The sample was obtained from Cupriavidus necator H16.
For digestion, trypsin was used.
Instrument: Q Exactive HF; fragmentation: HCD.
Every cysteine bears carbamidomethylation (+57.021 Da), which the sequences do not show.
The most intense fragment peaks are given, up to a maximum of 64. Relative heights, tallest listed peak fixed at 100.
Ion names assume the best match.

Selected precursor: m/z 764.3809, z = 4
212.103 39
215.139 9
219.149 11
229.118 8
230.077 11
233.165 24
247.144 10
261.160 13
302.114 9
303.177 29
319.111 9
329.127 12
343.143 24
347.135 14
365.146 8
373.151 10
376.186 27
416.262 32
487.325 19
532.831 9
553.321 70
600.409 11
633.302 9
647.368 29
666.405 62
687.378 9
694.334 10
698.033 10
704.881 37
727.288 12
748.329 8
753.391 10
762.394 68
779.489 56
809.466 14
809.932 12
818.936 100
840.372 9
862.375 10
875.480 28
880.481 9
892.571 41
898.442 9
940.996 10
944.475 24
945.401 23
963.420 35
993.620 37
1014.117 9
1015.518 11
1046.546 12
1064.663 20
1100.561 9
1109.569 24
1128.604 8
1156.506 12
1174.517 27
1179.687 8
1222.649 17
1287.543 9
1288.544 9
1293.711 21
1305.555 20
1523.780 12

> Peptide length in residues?
It has 29 residues.

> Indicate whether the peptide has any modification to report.
No, none.

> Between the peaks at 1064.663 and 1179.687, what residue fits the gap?
Here the gap is 115.024, a match for aspartate (D) with its residue mass of 115.027.

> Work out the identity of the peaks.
{"212.103": "internal PN", "215.139": "internal TL", "229.118": "internal LD", "230.077": "internal DGG", "233.165": "a2", "261.160": "b2", "302.114": "internal DW", "303.177": "y3", "343.143": "internal PNM", "373.151": "internal DWA", "376.186": "b3", "416.262": "y4", "532.831": "y10²⁺", "553.321": "y5", "633.302": "b5", "647.368": "y13²⁺", "666.405": "y6", "698.033": "y20³⁺", "704.881": "y14²⁺", "748.329": "b6", "753.391": "y15-H2O²⁺", "762.394": "y15²⁺", "779.489": "y7", "809.932": "y16-H2O²⁺", "818.936": "y16²⁺", "862.375": "b8", "875.480": "y17²⁺", "892.571": "y8", "940.996": "y18²⁺", "963.420": "b9", "993.620": "y9", "1046.546": "y20²⁺", "1064.663": "y10", "1156.506": "b11-H2O", "1174.517": "b11", "1179.687": "y11", "1287.543": "b12-H2O", "1288.544": "b12-H2O 13C", "1305.555": "b12", "1523.780": "y15"}

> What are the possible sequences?
IFDWADGGTPNMILDDGGDATLLLHLGAR
Estimated confidence: almost certain